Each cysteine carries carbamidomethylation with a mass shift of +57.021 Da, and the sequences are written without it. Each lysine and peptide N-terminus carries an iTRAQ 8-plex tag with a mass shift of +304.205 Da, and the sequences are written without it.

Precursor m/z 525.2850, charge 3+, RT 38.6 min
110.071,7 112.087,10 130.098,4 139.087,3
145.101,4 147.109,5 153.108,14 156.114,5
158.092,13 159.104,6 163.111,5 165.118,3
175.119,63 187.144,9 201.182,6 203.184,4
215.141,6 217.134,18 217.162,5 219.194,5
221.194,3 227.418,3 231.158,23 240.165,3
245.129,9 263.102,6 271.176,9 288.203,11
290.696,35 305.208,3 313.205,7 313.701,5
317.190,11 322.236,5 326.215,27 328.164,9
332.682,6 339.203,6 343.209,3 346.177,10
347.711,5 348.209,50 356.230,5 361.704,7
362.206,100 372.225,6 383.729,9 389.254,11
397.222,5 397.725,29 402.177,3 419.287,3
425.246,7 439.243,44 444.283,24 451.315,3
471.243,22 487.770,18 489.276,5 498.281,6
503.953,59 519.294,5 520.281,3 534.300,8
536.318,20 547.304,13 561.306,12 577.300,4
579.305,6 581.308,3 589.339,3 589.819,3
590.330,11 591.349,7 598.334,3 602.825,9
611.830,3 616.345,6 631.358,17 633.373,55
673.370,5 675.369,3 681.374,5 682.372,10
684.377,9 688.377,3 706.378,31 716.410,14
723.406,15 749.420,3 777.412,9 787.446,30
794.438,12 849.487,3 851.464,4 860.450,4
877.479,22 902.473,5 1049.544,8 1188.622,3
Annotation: y1 +R (175.119) | y2 +L (288.203) | y3 +T (389.254) | y4 +F (536.318) | y5 +P (633.373) | y5^2+ (317.190) | b1^2+ +R (231.158) | b3 +FD (723.406) | b3^2+ (362.206) | b4 +A (794.438) | b4^2+ (397.725) | b5^2+ +M(ox) (471.243) | y1-NH3 (158.092) | y2-NH3 (271.176) | y3-NH3 (372.225) | y5-NH3 (616.345) | y6-CH4SO (716.410) | y7-CH4SO (787.446) | y8-CH4SO (902.473) | y9-CH4SO (1049.544) | b2-NH3 (591.349) | b3-NH3 (706.378) | b4-NH3 (777.412) | b5-CH4SO (877.479) | prec-CH4SO^3+ (503.953) | int. PFT-H2O (328.164) | int. PFT (346.177) | imm(R-NH3) (112.087)
Call: RFDAM(ox)PFTLR
Conf.: 0.99
Modifications: oxidation on M5; Elemental formula: C64[13C]7H112N19[15N]O18S; Monoisotopic mass: 1572.8389 Da; Backbone bonds with an ion: 8 of 9; Precursor neutral mass: 1572.833 Da; Order not shown by the fragments: F2-D3

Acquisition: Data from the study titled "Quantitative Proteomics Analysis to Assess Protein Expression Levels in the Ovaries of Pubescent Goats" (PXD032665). The sample was taken from Capra hircus. Experimental condition: strain: Anhui white goat; material: ovary; itraq mix: prepubertal and pubertal ovaries. Protease used: trypsin. The spectra were recorded on Q Exactive HF.